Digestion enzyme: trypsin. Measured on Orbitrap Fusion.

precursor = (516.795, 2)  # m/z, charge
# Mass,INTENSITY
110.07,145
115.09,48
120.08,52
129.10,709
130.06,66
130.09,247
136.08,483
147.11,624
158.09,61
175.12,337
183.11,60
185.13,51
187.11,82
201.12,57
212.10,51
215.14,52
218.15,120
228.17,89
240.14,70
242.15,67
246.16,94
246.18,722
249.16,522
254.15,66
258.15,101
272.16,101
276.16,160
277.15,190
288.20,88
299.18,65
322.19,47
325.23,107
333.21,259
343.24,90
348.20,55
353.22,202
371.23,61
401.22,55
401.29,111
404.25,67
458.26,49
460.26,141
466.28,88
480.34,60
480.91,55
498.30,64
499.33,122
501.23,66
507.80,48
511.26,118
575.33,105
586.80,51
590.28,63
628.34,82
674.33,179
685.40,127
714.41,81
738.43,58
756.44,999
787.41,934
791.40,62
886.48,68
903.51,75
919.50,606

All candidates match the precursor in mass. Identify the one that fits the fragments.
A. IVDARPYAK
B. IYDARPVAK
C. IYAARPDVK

Best fit: C
b and y ions that find a matching peak: 5 for A, 7 for B and 12 for C.

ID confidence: 0.99
Fragment assignments:
| m/z | ion |
|---|---|
| 129.10 | y1-H2O |
| 130.09 | y1-NH3 |
| 136.08 | Y immonium |
| 147.11 | y1 |
| 228.17 | y2-H2O |
| 246.18 | y2 |
| 249.16 | a2 |
| 277.15 | b2 |
| 299.18 | internal AAR |
| 348.20 | b3 |
| 401.22 | b4-H2O |
| 458.26 | y4 |
| 460.26 | y8²⁺ |
| 575.33 | b5 |
| 685.40 | y6 |
| 738.43 | y7-H2O |
| 756.44 | y7 |
| 787.41 | b7 |
| 886.48 | b8 |
| 919.50 | y8 |